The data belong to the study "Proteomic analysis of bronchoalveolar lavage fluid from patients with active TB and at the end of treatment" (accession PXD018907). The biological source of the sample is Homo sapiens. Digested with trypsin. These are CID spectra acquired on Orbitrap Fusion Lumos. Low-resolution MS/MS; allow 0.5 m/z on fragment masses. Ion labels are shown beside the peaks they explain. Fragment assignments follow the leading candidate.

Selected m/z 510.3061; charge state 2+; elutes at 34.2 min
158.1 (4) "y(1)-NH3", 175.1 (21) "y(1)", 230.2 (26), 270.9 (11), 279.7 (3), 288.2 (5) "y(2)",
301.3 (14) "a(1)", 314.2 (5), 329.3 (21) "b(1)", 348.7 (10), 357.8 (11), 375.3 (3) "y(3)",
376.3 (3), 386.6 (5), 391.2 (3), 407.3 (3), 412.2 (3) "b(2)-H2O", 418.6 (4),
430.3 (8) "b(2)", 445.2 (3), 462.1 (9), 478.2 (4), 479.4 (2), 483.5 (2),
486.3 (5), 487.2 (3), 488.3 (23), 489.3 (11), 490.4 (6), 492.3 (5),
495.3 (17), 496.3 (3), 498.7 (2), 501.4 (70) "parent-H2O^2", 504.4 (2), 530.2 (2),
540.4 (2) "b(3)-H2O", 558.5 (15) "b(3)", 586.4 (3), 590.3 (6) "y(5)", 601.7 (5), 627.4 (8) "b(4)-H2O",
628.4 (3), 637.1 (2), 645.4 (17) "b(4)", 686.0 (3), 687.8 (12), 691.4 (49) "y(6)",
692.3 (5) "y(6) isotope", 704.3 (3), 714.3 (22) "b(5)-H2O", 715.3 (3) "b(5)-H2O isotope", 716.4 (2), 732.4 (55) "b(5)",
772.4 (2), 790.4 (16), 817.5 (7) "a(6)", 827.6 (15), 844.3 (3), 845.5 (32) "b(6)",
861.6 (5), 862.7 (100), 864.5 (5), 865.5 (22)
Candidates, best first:
1) (tmt)-VTQSSIR [99%]
Modifications: a TMT 6/10/11-plex tag on the N-terminus | Mass error: +0.2 ppm | Share of listed intensity explained: 49%